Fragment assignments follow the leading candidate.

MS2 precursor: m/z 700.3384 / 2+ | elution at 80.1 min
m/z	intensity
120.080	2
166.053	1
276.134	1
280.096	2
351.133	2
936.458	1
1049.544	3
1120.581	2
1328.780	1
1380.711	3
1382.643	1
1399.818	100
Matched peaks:
1049.544: b9
280.096: y2
1120.581: b10
120.080: imm. F
351.133: y3
166.053: y1
936.458: b8
ID: GIFQYQQALANM(+15.99)
Probability correct: 90%
Molecular formula: C62H94N16O19S
Monoisotopic mass: 1398.6602 Da
Intensity explained: 10%
Species: Homo sapiens
Measured neutral mass: 1398.662 Da

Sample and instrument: Sample from Homo sapiens. Conditions of this sample: run type: fraction series; strain: SK-N-MC expressing HLA-A*02:01; material: cells; health: Ewing sarcoma; treatment: untreated; extract: HLA class I peptides (bb7.2 immunoprecipitation); fraction: 1. Sample preparation did not include digestion with a protease. Acquisition was done on Orbitrap Fusion.